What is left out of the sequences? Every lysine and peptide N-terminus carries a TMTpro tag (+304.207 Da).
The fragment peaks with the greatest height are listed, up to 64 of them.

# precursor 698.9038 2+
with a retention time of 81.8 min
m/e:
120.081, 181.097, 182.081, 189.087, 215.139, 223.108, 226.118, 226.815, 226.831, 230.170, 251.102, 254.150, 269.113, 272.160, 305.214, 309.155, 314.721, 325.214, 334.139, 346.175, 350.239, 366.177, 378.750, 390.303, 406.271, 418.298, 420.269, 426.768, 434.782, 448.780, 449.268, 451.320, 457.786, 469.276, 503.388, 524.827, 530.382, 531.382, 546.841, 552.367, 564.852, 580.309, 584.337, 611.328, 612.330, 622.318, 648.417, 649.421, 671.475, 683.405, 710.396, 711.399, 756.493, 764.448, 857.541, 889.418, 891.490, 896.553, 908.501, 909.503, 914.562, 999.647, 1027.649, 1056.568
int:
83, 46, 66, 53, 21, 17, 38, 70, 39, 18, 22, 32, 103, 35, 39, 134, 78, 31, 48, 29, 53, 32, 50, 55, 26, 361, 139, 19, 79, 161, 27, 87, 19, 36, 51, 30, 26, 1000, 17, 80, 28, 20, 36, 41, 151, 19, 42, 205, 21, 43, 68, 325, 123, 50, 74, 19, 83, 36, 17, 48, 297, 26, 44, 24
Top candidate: LIPAGTGLTSY (confidence 99%)
Modifications: only the fixed ones
Calculated mass: 1395.7934 Da
From protein: DNA-directed RNA polymerase subunit beta' (rpoC, Q6MJ10)
Protein positions: 1336-1346
Taxon: Bdellovibrio bacteriovorus
Observed mass: 1395.793 Da
Termini: one end was not made by the enzyme
Residues whose order the peaks leave open: P3-G5
Assigned peaks: 531.38 [b2] | 418.30 [b1] | 914.56 [b7] | 756.49 [b5] | 269.11 [y2] | 857.54 [b6] | 182.08 [y1] | 390.30 [a1] | 189.09 [int TS] | 503.39 [a2] | 1027.65 [b8] | 305.21 [cleaved tag] | 226.12 [int PAG] | 896.55 [b7-H2O] | 272.16 [int TGL] | 254.15 [int TGL-H2O] | 999.65 [a8] | 251.10 [y2-H2O] | 215.14 [int LT]

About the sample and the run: Cleaved with trypsin. Recorded on Orbitrap Fusion Lumos.